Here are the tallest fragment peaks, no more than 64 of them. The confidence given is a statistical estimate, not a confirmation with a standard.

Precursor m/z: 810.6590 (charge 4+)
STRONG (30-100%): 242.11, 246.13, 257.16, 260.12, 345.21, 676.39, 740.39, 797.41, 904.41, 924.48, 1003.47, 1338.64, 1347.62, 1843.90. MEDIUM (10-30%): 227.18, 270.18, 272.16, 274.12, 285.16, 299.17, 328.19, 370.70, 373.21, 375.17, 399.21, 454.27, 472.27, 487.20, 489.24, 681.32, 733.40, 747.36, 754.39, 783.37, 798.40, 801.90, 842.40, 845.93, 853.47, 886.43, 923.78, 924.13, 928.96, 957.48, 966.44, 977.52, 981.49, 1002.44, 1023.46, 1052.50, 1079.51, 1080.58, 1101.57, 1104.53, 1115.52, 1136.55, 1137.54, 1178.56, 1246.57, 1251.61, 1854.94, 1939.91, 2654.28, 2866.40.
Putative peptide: TTGIVLDAGDGVTHNVPVYE[Carbamidomethyl]GYALPHAIM[Oxidation]R
Confidence: less likely
Other possibilities: TTGIVLDAGDGVTH[Carbamidomethyl]NVPVYEGYALPHAIM[Oxidation]R, less likely
The fragments leave the site open.
Neutral mass: 3238.607 Da
Explained peaks under the best match: {"y6": 740.39, "y6^2": 370.70, "y7": 853.47, "y12^2": 747.36, "b3": 260.12, "b4": 373.21, "b5": 472.27, "y6-CH4SO": 676.39, "b3-H2O": 242.11, "b5-H2O": 454.27, "a4": 345.21}

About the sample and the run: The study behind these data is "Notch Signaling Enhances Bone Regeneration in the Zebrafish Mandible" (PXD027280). The sample was prepared from Danio rerio. Peptides were generated by digestion with trypsin. The mass spectrometer used for acquisition was Q Exactive HF. Charge deconvolution was applied to those fragments whose charge was readable.